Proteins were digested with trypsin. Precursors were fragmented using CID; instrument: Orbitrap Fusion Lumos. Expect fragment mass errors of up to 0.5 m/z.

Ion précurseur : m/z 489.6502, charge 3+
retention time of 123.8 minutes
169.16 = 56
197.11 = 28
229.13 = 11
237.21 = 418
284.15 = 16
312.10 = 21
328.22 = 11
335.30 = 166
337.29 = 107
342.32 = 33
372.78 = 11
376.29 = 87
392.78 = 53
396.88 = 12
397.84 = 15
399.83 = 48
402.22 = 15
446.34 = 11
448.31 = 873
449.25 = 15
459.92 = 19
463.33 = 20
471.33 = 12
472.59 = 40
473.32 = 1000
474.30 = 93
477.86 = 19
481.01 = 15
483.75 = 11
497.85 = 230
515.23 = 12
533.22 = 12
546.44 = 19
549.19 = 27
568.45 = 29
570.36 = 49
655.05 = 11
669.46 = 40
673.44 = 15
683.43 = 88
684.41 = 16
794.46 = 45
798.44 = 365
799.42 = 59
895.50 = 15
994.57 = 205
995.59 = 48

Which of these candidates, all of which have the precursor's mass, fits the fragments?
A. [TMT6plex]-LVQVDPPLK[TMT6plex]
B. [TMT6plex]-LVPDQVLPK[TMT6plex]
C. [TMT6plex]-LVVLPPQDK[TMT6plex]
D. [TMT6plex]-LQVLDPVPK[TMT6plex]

Option D. Matching the b and y ions to the spectrum gives 8 for A, 4 for B, 2 for C and 13 for D.

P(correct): 99%
Assignments: y2++ 237.21; y4++ 335.30; b4++ 342.32; y1 376.29; y5++ 392.78; b5++ 399.83; b6++ 448.31; y2 473.32; y2 13C 474.30; b7++ 497.85; b3 570.36; y4 669.46; b4 683.43; b4 13C 684.41; b5 798.44; b5 13C 799.42; b6 895.50; b7 994.57; b7 13C 995.59